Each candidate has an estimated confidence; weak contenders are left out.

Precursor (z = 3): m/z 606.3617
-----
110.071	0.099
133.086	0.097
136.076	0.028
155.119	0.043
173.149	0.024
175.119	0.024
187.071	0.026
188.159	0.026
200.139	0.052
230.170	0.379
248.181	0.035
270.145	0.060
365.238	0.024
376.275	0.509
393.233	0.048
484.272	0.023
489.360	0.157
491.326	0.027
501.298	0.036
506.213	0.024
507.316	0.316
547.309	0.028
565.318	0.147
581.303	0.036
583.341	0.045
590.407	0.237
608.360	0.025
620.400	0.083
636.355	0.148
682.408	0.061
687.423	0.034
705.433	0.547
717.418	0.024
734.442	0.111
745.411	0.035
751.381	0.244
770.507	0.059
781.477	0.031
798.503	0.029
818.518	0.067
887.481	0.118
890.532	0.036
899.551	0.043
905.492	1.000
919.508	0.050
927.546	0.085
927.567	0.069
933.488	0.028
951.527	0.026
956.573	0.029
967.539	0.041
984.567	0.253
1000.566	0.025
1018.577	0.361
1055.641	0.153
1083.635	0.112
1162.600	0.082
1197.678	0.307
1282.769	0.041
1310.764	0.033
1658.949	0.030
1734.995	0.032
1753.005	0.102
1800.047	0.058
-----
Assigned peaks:
230.17,tag ion
376.28,y1
484.27,b2-17
501.30,b2
507.32,y2
583.34,b3-17
620.40,y3
682.41,b4-17
717.42,y4-17
734.44,y4
770.51,a5
781.48,b5-17
798.50,b5
890.53,y6
899.55,a6
927.55,b6
956.57,a7
967.54,b7-17
984.57,b7
1055.64,a8
1083.64,b8
1197.68,b9
1282.77,a10
1310.76,b10
Proposed peptides: {"[TMT6plex]-DRVVVEGVNIMK[TMT6plex]": "99%"}
Modifications: a TMT 6/10/11-plex tag on the N-terminus and a TMT 6/10/11-plex tag on K12; Theoretical neutral mass: 1816.0646 Da; Mass error: -0.7 ppm; Share of listed intensity explained: 40%; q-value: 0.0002; Organism: Staphylococcus aureus; Measured neutral mass: 1816.063 Da

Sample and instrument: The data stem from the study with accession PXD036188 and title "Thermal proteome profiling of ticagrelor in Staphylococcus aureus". Material from Staphylococcus aureus was analysed. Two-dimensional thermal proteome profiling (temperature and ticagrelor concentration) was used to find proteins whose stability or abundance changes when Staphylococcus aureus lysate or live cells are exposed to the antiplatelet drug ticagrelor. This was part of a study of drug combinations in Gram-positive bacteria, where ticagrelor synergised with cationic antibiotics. Conditions of this sample: tmt mix: ticagrelor doses and temperatures (2D thermal proteome profiling). Proteins were subjected to digestion with trypsin. The data come from Q Exactive.